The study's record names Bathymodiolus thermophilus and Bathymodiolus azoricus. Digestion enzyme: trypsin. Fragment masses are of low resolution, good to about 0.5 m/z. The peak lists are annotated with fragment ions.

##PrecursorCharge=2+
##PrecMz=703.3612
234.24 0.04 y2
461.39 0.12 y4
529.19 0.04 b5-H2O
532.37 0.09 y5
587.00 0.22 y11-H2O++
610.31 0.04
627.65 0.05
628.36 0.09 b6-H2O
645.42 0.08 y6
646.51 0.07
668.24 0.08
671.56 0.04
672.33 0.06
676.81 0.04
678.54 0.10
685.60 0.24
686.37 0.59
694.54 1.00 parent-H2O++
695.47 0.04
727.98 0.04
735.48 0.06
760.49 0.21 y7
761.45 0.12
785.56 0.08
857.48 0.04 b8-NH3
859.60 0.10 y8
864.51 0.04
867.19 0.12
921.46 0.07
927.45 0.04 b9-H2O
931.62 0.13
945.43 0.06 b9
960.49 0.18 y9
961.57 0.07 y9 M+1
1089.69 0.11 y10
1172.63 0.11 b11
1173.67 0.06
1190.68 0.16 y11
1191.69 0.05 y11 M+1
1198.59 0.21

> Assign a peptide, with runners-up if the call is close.
TNTETVDLANISK
Certainty: 0.99

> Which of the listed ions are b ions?
b9 and b11.